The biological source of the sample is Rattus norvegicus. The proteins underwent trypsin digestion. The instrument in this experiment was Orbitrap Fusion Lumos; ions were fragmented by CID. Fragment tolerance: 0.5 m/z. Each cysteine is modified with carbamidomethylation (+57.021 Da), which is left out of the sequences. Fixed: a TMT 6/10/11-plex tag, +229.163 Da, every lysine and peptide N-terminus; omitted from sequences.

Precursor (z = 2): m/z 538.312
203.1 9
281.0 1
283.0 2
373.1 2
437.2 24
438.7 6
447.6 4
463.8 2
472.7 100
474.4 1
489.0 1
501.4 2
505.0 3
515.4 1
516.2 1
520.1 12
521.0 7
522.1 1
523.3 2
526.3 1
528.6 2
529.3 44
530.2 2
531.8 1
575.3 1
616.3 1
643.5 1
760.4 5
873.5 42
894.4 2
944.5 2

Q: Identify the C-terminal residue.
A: L/I, leucine or isoleucine.

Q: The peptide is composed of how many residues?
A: Residue count: 9.

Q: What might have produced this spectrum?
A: TAVDSGIAL (0.99)

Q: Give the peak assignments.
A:
  203.1 y2+
  501.4 b3+
  529.3 parent-H2O++
  616.3 b4+
  760.4 b6+
  873.5 b7+
  944.5 b8+

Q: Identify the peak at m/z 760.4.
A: m/z 760.4 is labelled b6+, which refers to the first 6 residues (TAVDSG), charge 1+.

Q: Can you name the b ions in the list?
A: b3, b4, b6, b7 and b8.